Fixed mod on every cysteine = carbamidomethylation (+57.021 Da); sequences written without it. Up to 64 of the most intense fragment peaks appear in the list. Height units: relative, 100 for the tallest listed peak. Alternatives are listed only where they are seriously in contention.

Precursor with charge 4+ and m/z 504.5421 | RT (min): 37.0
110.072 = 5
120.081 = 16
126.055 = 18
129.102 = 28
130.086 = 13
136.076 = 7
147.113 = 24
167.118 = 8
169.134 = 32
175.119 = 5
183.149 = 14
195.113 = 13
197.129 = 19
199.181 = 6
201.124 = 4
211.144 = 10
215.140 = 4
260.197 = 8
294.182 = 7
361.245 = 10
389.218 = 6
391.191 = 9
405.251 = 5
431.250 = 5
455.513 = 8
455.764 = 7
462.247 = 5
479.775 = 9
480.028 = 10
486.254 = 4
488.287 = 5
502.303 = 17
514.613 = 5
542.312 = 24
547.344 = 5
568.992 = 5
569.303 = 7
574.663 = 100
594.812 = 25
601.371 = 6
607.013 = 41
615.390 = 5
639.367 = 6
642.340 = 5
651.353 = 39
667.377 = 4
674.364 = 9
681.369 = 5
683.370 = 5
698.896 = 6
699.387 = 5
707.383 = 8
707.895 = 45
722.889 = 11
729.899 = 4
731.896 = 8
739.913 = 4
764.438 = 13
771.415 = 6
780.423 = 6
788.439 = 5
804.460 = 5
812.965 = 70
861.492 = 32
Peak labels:
147.113: y1
260.197: y2
361.245: y3
547.344: y5
707.383: y6
594.812: y10^2
651.353: y11^2
707.895: y12^2
764.438: y13^2
812.965: y14^2
542.312: y14^3
861.492: y15^2
574.663: y15^3
431.250: y15^4
607.013: y16^3
455.513: y16^4
639.367: y17^3
479.775: y17^4
197.129: b2
294.182: b3
488.287: b5
601.371: b6
129.102: y1-18
130.086: y1-17
698.896: y12-18^2
699.387: y12-17^2
169.134: a2
167.118: internal PP-28
183.149: internal PI-28
195.113: internal PP
201.124: internal LS
211.144: internal PI
215.140: internal TL
389.218: internal PPPP
405.251: internal PPPI
502.303: internal PPPPI
615.390: internal PPPPIL
110.072: imm. H
455.764: y16^4 iso1
480.028: y17^4 iso1
Top candidate: VPPPPILLSRTHCSVTLK - 99%
Elemental formula: C91H155N25O24S
Precursor error: -0.2 ppm
Matched intensity: 81%
Bonds covered: 13 of 17
Order not shown by the fragments: S9-H12, S14-V15

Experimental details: Conditions of this sample: run type: standard. The spectra were recorded with HCD fragmentation. Material: synthetic peptides.